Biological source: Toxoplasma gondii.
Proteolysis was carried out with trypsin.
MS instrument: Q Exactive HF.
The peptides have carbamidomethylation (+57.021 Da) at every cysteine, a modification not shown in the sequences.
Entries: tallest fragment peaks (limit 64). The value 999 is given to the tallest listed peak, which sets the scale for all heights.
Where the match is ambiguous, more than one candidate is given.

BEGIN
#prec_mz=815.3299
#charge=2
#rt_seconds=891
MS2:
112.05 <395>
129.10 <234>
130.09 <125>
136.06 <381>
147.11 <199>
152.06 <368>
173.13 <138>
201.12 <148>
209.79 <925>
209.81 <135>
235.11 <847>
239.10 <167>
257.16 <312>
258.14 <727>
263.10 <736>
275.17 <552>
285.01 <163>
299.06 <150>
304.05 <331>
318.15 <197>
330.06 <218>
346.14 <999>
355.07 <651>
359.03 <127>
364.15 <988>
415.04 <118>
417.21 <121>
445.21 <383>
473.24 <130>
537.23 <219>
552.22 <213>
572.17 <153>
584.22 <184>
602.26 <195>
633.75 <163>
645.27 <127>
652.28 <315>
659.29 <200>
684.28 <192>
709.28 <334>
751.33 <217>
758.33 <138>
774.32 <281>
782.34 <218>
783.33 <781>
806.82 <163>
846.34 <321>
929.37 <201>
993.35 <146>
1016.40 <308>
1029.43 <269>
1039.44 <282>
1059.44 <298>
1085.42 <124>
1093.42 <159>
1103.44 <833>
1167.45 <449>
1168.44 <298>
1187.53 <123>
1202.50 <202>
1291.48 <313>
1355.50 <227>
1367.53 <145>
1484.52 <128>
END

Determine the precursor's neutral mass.
Subtract 1.00728 from the m/z and multiply the result by 2: 1628.645 Da.

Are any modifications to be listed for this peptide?
Yes, report oxidation on M7 and oxidation on M11.

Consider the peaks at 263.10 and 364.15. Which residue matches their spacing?
The two peaks differ by 101.05; this matches threonine (T), residue mass 101.05.

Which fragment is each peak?
346.14 [b3-H2O], 364.15 [b3], 235.11 [a2], 1103.44 [y10-CH4SO], 783.33 [prec-CH4SO++], 263.10 [b2], 258.14 [y2-NH3], 275.17 [y2], 445.21 [b4-H2O], 709.28 [y6], 846.34 [y7], 652.28 [y12-CH4SO++], 257.16 [y2-H2O], 1029.43 [b10-CH4SO], 129.10 [y1-H2O], 1355.50 [b12], 537.23 [y4], 782.34 [y7-CH4SO], 552.22 [y10-CH4SO++], 1202.50 [y11-CH4SO], 147.11 [y1], 684.28 [y12++], 584.22 [y10++], 806.82 [prec-NH3++], 633.75 [y11++], 1093.42 [b10], 201.12 [internal TV], 173.13 [internal TV-CO], 473.24 [y4-CH4SO], 130.09 [y1-NH3]

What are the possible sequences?
DFTVSSM[Oxidation]HGDM[Oxidation]DQK, 0.99

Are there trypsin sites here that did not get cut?
Missed cleavages: none.

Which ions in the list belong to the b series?
b2, b3, b10 and b12.

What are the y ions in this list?
y1, y2, y4, y6, y7, y10, y11 and y12.